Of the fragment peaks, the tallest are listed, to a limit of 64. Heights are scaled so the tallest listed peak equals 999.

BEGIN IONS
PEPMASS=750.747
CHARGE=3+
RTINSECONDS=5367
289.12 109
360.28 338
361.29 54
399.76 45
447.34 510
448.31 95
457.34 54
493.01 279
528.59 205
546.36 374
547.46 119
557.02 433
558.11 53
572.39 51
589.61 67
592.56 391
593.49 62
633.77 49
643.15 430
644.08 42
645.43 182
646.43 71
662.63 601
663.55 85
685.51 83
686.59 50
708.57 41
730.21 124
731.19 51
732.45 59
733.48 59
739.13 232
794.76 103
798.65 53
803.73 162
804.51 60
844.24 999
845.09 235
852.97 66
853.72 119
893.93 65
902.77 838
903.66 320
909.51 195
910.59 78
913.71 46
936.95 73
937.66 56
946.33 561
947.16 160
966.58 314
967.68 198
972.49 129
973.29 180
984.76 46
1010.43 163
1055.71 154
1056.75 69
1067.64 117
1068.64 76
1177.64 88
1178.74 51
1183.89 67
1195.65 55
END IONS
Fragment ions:
- 289.12: y3 +GGR
- 360.28: y4 +A
- 447.34: y5 +S
- 546.36: y6 +V
- 645.43: y7 +V
- 909.51: y9 +YT
- 966.58: y10 +G
- 1067.64: y11 +T
- 1195.65: y13 +GA
- 572.39: b3 +(tmt)-ITQ
- 685.51: b4 +I
- 798.65: b5 +I
- 913.71: b6 +D
- 984.76: b7 +A
- 493.01: b7(2+)
- 1055.71: b8 +A
- 528.59: b8(2+)
- 557.02: b9(2+) +G
- 1183.89: b10 +A
- 592.56: b10(2+)
- 643.15: b11(2+) +T
- 803.73: b14(2+) +GYT
- 852.97: b15(2+) +V
- 902.77: b16(2+) +V
- 946.33: b17(2+) +S
- 1010.43: b19(2+) +AG
- 1177.64: y13-H2O
- 662.63: b12-H2O(2+)
- 794.76: b14-H2O(2+)
- 844.24: b15-H2O(2+)
- 361.29: y4 M+1
- 448.31: y5 M+1
- 547.46: y6 M+1
- 646.43: y7 M+1
- 910.59: y9 M+1
- 1056.75: b8 M+1
- 1068.64: y11 M+1
- 1178.74: y13-H2O M+1
Top candidate: (tmt)-ITQIIDAAGATGYTVVSAGGR (near certain)
Formula: C95[13C]4H165N26[15N]O32; Bond coverage: 16 of 20; Neutral mass: 2249.219 Da; Stretches of unproven order: I1-Q3, Y13-T14, G20-R21

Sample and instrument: Species of origin: Synechococcus elongatus PCC 7942 = FACHB-805. Experimental condition: strain: PCC 7942; time: dawn; extract: soluble supernatant fraction. Proteins were proteolysed with trypsin. Spectra were recorded on Orbitrap Fusion Lumos using CID fragmentation. The fragment scans are low resolution (about ±0.5 m/z).